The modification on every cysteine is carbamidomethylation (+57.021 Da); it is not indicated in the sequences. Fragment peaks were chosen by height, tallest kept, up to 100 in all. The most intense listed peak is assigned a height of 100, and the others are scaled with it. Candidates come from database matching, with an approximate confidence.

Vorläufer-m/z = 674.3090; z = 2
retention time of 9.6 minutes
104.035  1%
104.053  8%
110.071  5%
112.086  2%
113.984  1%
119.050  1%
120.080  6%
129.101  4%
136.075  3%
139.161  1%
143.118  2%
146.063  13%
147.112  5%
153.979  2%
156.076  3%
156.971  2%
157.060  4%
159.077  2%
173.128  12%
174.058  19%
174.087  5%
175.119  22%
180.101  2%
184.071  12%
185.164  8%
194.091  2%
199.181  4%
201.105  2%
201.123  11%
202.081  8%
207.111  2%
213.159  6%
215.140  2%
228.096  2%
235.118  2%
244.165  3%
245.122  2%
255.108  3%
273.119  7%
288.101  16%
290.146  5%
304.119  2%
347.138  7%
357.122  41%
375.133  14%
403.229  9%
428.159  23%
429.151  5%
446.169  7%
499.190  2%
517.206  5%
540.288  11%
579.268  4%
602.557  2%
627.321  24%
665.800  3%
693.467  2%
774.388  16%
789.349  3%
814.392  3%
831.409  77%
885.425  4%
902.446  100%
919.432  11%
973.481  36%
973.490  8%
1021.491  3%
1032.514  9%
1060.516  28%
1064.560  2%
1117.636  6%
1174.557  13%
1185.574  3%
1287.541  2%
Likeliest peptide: (+42.01)-MNSAAGFSHLDR
Certainty: 99%
PTMs: acetylation on the N-terminus
Elemental formula: C56H86N18O19S
Explained intensity: 78%
Backbone bonds with an ion: 11 of 11
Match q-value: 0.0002
Peaks accounted for:
104.05 imm. M
110.07 imm. H
112.09 imm. R-NH3
120.08 imm. F
146.06 a(1)
159.08 internal SA
174.06 b(1)
174.09 internal NS-CO
175.12 y(1)
184.07 internal NS-H2O
202.08 internal NS
273.12 y(2)-NH3
288.10 b(2)
290.15 y(2)
347.14 a(3)
357.12 b(3)-H2O
375.13 b(3)
403.23 y(3)
428.16 b(4)-H2O
446.17 b(4)
517.21 b(5)
540.29 y(4)
579.27 y(11)-NH3++
627.32 y(5)
665.80 precursor-NH3++
774.39 y(6)
831.41 y(7)
885.43 y(8)-NH3
902.45 y(8)
973.48 y(9)
1060.52 y(10)
1174.56 y(11)

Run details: Experimental condition: material: cells. Proteolytic enzyme: trypsin. Which instrument? Orbitrap Fusion Lumos.